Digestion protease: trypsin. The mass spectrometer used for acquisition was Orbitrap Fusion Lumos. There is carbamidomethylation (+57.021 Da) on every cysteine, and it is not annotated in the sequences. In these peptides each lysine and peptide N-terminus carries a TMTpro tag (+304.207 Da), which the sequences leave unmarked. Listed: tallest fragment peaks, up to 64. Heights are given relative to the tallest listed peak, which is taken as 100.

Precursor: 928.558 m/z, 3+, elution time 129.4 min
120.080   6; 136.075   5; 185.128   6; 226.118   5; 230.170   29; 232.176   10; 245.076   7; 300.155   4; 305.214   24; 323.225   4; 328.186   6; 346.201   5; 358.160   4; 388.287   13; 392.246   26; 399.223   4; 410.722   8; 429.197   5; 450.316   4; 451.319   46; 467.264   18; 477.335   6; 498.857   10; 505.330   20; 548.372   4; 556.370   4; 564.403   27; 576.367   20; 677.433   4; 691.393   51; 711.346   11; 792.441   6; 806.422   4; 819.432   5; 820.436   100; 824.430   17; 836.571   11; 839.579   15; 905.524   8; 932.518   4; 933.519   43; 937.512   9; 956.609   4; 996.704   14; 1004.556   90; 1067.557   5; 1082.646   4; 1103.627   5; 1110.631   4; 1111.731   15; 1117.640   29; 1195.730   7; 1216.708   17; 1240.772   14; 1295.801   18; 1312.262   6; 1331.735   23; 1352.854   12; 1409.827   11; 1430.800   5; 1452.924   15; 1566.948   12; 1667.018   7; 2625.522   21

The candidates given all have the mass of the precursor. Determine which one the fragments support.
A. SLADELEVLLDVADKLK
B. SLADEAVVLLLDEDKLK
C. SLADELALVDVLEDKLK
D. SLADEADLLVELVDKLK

C
b and y ion matches: 13 for A, 13 for B, 22 for C and 14 for D.

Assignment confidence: near certain
Annotated peaks: 185.128 (int. LA); 245.076 (int. DE); 300.155 (int. LAD); 305.214 (whole tag); 328.186 (int. LVD); 358.160 (int. DEL); 392.246 (b(1)); 399.223 (int. ALVD); 429.197 (int. LADE); 451.319 (y(1)); 477.335 (a(2)); 498.857 (y(3)^2); 505.330 (b(2)); 548.372 (a(3)); 556.370 (y(4)^2); 564.403 (y(2)); 576.367 (b(3)); 677.433 (y(6)^2); 691.393 (b(4)); 792.441 (a(5)); 820.436 (b(5)); 905.524 (a(6)); 933.519 (b(6)); 996.704 (y(3)); 1004.556 (b(7)); 1110.631 (b(15)^2); 1111.731 (y(4)); 1117.640 (b(8)); 1216.708 (b(9)); 1240.772 (y(5)); 1331.735 (b(10)); 1430.800 (b(11)); 1452.924 (y(7)); 1667.018 (y(9))